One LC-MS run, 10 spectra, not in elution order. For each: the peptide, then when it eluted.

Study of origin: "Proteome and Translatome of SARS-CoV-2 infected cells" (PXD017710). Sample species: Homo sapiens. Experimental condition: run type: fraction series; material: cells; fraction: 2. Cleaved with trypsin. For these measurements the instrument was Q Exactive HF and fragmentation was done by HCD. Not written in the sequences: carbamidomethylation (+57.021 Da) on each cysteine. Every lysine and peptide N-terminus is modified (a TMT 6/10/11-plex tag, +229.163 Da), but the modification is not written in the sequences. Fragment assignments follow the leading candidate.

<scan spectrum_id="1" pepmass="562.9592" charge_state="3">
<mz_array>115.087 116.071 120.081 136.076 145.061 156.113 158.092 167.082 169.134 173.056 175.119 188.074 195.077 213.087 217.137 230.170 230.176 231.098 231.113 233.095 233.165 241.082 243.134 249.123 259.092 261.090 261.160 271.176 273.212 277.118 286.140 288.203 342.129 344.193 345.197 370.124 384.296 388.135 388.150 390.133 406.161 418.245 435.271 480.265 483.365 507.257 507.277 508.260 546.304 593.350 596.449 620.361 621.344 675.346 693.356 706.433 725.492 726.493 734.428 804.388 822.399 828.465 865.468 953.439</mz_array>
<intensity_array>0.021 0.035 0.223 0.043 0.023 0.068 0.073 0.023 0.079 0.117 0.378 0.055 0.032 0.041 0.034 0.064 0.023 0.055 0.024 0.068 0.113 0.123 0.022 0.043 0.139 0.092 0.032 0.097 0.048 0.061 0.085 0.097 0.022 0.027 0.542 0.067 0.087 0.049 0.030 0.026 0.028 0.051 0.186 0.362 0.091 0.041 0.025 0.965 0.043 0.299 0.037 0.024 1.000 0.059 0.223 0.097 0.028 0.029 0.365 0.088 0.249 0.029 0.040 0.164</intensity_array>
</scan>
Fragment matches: 120.081 immonium F | 136.076 immonium Y | 158.092 y(1)-NH3 | 175.119 y(1) | 230.170 cleaved tag | 231.098 internal-EE-CO | 233.095 internal-ME-CO | 233.165 internal-FI-CO | 241.082 internal-EE-H2O | 249.123 internal-EF-CO | 259.092 internal-EE | 261.090 internal-ME | 261.160 internal-FI | 271.176 y(2)-NH3 | 277.118 internal-EF | 288.203 y(2) | 345.197 b(1) | 370.124 internal-EEE-H2O | 388.135 internal-EEE | 388.150 internal-EEF-H2O | 390.133 internal-MEE | 406.161 internal-EEF | 418.245 y(3)-NH3 | 435.271 y(3) | 480.265 a(2) | 508.260 b(2) | 546.304 y(4)-H2O | 593.350 a(3) | 621.344 b(3) | 675.346 y(5)-H2O | 693.356 y(5) | 706.433 a(4) | 734.428 b(4) | 804.388 y(6)-H2O | 822.399 y(6) | 865.468 b(5) | 953.439 y(7)
Best candidate: DYLLMEEEFIR (near certain, 99%)
Eluted at 121.9 min

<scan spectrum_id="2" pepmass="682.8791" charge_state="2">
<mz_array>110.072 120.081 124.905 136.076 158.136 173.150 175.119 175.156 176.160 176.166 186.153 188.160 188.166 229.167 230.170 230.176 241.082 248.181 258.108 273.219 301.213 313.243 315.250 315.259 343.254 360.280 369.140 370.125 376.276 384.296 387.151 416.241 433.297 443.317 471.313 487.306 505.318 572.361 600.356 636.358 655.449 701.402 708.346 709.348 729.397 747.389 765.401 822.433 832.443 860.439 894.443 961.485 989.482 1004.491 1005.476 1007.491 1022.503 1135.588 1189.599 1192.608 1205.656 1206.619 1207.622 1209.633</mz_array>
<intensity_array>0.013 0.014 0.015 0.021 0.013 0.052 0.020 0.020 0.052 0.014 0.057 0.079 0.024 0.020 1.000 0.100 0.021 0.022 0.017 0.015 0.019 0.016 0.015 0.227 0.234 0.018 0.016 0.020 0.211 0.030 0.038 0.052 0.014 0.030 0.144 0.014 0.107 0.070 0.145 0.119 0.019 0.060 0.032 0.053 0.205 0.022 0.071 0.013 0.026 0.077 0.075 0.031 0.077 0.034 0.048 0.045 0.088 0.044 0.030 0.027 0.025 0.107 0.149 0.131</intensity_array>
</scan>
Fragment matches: 230.170 cleaved tag | 258.108 internal-QE | 315.259 a(1) | 343.254 b(1) | 369.140 internal-QEE-H2O | 376.276 y(1) | 387.151 internal-QEE | 443.317 a(2) | 471.313 b(2) | 487.306 y(2)-H2O | 505.318 y(2) | 572.361 a(3) | 600.356 b(3) | 636.358 y(3) | 701.402 a(4) | 729.397 b(4) | 747.389 y(4)-H2O | 765.401 y(4) | 832.443 a(5) | 860.439 b(5) | 894.443 y(5) | 961.485 a(6) | 989.482 b(6) | 1004.491 y(6)-H2O | 1005.476 y(6)-NH3 | 1022.503 y(6)
Best candidate: IQEEMEK (near certain, 99%)
Eluted at 47.2 min

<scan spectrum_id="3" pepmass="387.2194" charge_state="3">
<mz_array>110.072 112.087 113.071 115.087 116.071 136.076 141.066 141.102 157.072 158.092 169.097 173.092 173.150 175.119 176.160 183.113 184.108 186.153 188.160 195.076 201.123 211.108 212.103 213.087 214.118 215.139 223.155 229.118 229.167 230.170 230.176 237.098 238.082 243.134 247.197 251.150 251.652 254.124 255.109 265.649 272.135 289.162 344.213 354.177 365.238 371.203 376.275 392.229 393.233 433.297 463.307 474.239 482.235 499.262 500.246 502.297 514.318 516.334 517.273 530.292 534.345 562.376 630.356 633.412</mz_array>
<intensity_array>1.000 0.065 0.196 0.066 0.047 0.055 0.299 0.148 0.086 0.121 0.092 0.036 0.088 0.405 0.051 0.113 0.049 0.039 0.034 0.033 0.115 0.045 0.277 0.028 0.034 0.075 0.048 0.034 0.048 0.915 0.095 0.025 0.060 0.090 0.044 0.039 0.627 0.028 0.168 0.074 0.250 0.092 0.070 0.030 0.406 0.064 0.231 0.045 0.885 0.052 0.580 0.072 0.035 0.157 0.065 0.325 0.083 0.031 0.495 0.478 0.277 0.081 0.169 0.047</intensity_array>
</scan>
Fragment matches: 110.072 immonium H | 112.087 immonium R-NH3 | 136.076 immonium Y | 158.092 y(1)-NH3 | 175.119 y(1) | 201.123 internal-EV-CO | 211.108 internal-EV-H2O | 214.118 internal-VN | 215.139 internal-IE-CO | 223.155 internal-HI-CO | 229.118 internal-EV | 230.170 cleaved tag | 243.134 internal-IE | 251.150 internal-HI | 265.649 b(2)^2+ | 272.135 y(2)-NH3 | 289.162 y(2) | 365.238 a(1) | 371.203 y(3)-NH3 | 393.233 b(1) | 499.262 y(4)-H2O | 500.246 y(4)-NH3 | 502.297 a(2) | 517.273 y(4) | 530.292 b(2) | 630.356 y(5)
Best candidate: YHIEVNR (near certain, 99%)
Eluted at 22.2 min

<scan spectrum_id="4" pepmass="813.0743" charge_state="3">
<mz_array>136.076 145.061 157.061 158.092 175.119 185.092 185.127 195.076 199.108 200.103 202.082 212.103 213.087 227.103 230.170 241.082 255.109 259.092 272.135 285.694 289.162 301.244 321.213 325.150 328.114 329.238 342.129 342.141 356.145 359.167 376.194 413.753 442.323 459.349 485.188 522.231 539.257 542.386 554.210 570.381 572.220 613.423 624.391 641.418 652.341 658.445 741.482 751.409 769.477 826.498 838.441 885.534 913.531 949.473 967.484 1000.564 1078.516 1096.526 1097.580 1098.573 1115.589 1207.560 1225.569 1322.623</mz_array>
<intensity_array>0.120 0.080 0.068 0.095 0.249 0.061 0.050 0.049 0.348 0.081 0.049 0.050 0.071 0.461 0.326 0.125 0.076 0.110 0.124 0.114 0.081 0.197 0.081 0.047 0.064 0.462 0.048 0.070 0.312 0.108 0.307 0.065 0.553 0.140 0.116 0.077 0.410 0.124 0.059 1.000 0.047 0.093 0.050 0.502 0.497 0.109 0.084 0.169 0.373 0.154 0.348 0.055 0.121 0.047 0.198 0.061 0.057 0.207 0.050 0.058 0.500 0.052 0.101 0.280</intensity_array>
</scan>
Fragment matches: 136.076 immonium Y | 145.061 internal-GS | 158.092 y(1)-NH3 | 175.119 y(1) | 185.092 internal-DP-CO | 199.108 internal-PE-CO | 200.103 internal-QA | 202.082 internal-SN | 213.087 internal-DP | 227.103 internal-PE | 230.170 cleaved tag | 241.082 internal-EE-H2O | 259.092 internal-EE | 272.135 y(2)-NH3 | 289.162 y(2) | 301.244 a(1) | 329.238 b(1) | 342.129 internal-DPE | 356.145 internal-PEE | 359.167 y(3)-NH3 | 376.194 y(3) | 442.323 b(2) | 485.188 internal-PEEE | 522.231 y(4)-NH3 | 539.257 y(4) | 542.386 a(3) | 570.381 b(3) | 572.220 internal-PEEES | 613.423 a(4) | 624.391 b(4)-NH3 | 641.418 b(4) | 652.341 y(5) | 741.482 a(5) | 751.409 y(6) | 769.477 b(5) | 826.498 b(6) | 838.441 y(7) | 885.534 a(7) | 913.531 b(7) | 949.473 y(8)-H2O | 967.484 y(8) | 1000.564 b(8) | 1078.516 y(9)-H2O | 1096.526 y(9) | 1097.580 b(9)-H2O | 1115.589 b(9) | 1207.560 y(10)-H2O | 1225.569 y(10) | 1322.623 y(11)
Best candidate: VLQAQGSSDPEEESVLYSNR (near certain, 99%)
Eluted at 71.4 min

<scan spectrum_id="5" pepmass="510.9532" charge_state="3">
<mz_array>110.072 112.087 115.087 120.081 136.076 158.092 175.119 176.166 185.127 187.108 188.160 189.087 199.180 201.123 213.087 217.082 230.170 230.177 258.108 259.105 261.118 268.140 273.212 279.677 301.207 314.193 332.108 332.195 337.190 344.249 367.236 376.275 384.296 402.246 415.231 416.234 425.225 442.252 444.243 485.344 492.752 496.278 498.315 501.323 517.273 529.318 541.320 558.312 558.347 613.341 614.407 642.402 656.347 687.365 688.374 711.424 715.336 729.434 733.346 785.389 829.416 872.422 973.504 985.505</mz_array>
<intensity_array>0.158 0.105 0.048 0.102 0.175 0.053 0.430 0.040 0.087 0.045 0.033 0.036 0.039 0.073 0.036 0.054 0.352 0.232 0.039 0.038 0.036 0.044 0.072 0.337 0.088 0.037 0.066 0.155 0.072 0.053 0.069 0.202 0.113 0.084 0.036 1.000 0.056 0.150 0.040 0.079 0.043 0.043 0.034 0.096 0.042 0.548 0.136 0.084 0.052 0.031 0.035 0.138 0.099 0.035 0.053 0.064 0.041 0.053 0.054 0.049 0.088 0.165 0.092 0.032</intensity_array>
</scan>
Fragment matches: 112.087 immonium R-NH3 | 158.092 y(1)-NH3 | 175.119 y(1) | 189.087 internal-SE-CO | 201.123 internal-IS | 217.082 internal-SE | 230.170 cleaved tag | 273.212 a(1) | 279.677 y(4)^2+ | 301.207 b(1) | 314.193 y(2)-NH3 | 332.108 internal-SED | 337.190 y(5)^2+ | 416.234 b(2) | 442.252 y(3)-NH3 | 501.323 a(3) | 529.318 b(3) | 541.320 y(4)-NH3 | 558.312 y(9)^2+ | 558.347 y(4) | 614.407 a(4) | 642.402 b(4) | 656.347 y(5)-NH3 | 711.424 b(5)-H2O | 729.434 b(5) | 785.389 y(6)-NH3 | 872.422 y(7)-NH3 | 973.504 b(7) | 985.505 y(8)-NH3
Best candidate: ADLISEDVQRR (near certain, 99%)
Eluted at 43.8 min

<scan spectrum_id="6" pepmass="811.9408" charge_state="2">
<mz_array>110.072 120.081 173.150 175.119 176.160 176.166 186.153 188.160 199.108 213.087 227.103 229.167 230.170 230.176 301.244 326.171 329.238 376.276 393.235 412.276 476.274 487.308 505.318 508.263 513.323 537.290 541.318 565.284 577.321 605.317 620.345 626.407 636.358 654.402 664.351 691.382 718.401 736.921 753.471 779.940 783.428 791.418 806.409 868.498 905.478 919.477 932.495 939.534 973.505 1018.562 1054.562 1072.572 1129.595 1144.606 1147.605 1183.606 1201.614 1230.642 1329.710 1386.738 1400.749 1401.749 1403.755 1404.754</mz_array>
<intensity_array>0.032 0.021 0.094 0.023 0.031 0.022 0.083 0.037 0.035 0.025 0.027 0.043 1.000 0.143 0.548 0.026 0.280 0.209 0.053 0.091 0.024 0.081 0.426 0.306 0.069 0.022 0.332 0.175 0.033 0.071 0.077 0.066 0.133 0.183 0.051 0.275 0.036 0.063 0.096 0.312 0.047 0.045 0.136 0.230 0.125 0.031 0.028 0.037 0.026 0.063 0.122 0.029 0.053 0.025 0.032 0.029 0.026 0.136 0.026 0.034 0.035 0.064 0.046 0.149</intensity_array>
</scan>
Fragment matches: 230.170 cleaved tag | 301.244 a(1) | 329.238 b(1) | 376.276 y(1) | 412.276 b(2)-CH4SO | 476.274 b(2) | 487.308 y(2)-H2O | 505.318 y(2) | 541.318 b(3)-CH4SO | 577.321 a(3) | 605.317 b(3) | 620.345 y(3) | 654.402 b(4)-CH4SO | 691.382 y(4) | 718.401 b(4) | 753.471 b(5)-CH4SO | 779.940 precursor-CH4SO^2+ | 806.409 y(5) | 868.498 b(6)-CH4SO | 905.478 y(6) | 932.495 b(6) | 939.534 b(7)-CH4SO | 1018.562 y(7) | 1054.562 b(8)-CH4SO | 1129.595 y(8)-H2O | 1147.605 y(8) | 1183.606 b(9)-CH4SO | 1230.642 y(9)-CH4SO
Best candidate: VM(+15.99)EIVDADEK (near certain, 99%)
Eluted at 63.1 min

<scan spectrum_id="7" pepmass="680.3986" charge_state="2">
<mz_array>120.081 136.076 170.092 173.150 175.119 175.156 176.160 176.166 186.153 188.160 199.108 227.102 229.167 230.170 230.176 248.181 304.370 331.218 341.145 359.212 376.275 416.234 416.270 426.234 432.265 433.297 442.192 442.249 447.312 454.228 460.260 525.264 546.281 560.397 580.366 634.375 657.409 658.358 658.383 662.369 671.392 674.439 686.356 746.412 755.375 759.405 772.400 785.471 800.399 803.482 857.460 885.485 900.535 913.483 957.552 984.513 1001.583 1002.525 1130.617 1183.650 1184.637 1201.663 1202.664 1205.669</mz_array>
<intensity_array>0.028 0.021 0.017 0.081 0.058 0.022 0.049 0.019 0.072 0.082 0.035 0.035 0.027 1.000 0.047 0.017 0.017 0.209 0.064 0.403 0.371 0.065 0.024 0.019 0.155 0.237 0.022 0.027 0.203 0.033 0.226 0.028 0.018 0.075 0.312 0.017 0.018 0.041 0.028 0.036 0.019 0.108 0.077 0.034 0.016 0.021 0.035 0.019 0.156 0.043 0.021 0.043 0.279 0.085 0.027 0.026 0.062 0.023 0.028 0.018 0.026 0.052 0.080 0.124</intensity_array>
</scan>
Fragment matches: 199.108 internal-TP | 227.102 internal-PE | 230.170 cleaved tag | 331.218 a(1) | 341.145 internal-PEN | 359.212 b(1) | 376.275 y(1) | 432.265 a(2) | 442.192 internal-TPEN | 442.249 b(2)-H2O | 447.312 y(2) | 454.228 internal-PENL | 460.260 b(2) | 525.264 internal-PENLA | 560.397 y(3) | 657.409 y(4)-NH3 | 658.358 a(4) | 671.392 precursor-H2O^2+ | 674.439 y(4) | 686.356 b(4) | 772.400 a(5) | 785.471 y(5)-H2O | 800.399 b(5) | 803.482 y(5) | 885.485 a(6) | 900.535 y(6) | 913.483 b(6) | 984.513 b(7) | 1001.583 y(7)
Best candidate: ETPENLAK (near certain, 99%)
Eluted at 38.8 min

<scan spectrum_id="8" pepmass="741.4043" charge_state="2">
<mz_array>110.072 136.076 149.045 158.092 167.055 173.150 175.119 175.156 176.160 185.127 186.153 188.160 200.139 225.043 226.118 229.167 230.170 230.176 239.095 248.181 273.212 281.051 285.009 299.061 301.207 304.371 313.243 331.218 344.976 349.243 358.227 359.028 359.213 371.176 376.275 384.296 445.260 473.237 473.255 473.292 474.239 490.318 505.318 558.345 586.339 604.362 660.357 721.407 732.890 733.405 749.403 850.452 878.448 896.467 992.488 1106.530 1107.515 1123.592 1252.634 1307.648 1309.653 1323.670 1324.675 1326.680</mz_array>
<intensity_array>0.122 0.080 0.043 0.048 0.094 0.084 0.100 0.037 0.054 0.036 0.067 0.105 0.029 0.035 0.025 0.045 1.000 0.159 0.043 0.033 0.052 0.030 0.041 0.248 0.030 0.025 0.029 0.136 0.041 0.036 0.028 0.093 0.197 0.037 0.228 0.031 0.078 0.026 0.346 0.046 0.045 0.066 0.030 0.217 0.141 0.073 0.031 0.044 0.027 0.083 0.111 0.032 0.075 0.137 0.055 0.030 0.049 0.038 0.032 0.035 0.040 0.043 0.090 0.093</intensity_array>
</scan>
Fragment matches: 136.076 immonium Y | 230.170 cleaved tag | 331.218 a(1) | 359.213 b(1) | 376.275 y(1) | 445.260 a(2) | 473.255 b(2) | 473.292 y(2)-NH3 | 490.318 y(2) | 558.345 a(3) | 586.339 b(3) | 604.362 y(3) | 721.407 a(4) | 732.890 precursor-NH3^2+ | 733.405 y(4) | 749.403 b(4) | 850.452 a(5) | 878.448 b(5) | 896.467 y(5) | 992.488 b(6) | 1106.530 b(7) | 1123.592 y(7)
Best candidate: ENIYENNK (near certain, 99%)
Eluted at 32.0 min

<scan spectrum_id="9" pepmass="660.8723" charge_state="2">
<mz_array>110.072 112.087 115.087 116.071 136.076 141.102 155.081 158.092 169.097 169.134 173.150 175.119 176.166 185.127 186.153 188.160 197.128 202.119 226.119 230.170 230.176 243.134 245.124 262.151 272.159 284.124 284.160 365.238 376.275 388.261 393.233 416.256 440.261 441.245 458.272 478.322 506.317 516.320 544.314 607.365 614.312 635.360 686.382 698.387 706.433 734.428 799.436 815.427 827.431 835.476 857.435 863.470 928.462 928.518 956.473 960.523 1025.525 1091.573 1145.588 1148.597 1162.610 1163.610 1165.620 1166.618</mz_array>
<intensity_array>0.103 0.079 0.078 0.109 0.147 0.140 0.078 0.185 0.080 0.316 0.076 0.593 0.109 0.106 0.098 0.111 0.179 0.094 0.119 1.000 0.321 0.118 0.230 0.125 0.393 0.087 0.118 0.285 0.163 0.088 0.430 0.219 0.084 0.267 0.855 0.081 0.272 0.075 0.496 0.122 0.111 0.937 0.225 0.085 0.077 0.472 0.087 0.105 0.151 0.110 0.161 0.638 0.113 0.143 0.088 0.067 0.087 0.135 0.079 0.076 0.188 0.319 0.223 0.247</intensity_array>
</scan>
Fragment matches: 112.087 immonium R-NH3 | 136.076 immonium Y | 158.092 y(1)-NH3 | 169.134 internal-PV-CO | 175.119 y(1) | 197.128 internal-PV | 230.170 cleaved tag | 243.134 internal-LE | 245.124 y(2)-NH3 | 262.151 y(2) | 284.160 internal-PVS | 365.238 a(1) | 393.233 b(1) | 440.261 y(4)-H2O | 441.245 y(4)-NH3 | 458.272 y(4) | 478.322 a(2) | 506.317 b(2) | 607.365 a(3) | 635.360 b(3) | 686.382 y(6) | 706.433 a(4) | 734.428 b(4) | 815.427 y(7) | 835.476 a(5) | 863.470 b(5) | 960.523 b(6)
Best candidate: YLEVEPVSR (near certain, 99%)
Eluted at 59.9 min

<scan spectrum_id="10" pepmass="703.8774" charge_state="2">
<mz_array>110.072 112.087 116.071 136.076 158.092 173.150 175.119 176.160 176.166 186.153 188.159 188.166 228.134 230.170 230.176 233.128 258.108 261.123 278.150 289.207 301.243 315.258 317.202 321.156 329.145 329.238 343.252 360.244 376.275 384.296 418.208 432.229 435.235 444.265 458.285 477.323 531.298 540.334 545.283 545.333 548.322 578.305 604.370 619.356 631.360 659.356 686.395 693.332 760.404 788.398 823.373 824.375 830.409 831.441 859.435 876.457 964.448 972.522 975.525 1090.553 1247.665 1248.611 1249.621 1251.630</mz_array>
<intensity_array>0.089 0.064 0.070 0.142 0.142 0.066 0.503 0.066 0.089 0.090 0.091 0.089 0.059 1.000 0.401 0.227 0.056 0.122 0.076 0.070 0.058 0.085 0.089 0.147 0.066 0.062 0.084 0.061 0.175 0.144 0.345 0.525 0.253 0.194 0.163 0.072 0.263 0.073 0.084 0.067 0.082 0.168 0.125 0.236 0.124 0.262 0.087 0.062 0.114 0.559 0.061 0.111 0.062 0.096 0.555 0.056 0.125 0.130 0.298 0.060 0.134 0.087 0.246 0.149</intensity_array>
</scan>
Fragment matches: 112.087 immonium R-NH3 | 136.076 immonium Y | 158.092 y(1)-NH3 | 175.119 y(1) | 228.134 internal-VQ | 230.170 cleaved tag | 233.128 internal-PY-CO | 258.108 internal-QE | 261.123 internal-PY | 289.207 a(1) | 317.202 b(1) | 321.156 y(2)-NH3 | 329.145 internal-QEA | 418.208 y(3)-NH3 | 432.229 b(2) | 435.235 y(3) | 531.298 b(3) | 548.322 y(4) | 619.356 y(5) | 631.360 a(4) | 659.356 b(4) | 760.404 a(5) | 788.398 b(5) | 831.441 a(6) | 859.435 b(6) | 876.457 y(7) | 972.522 b(7) | 975.525 y(8) | 1090.553 y(9)
Best candidate: SDVQEAIPYR (near certain, 99%)
Eluted at 49.9 min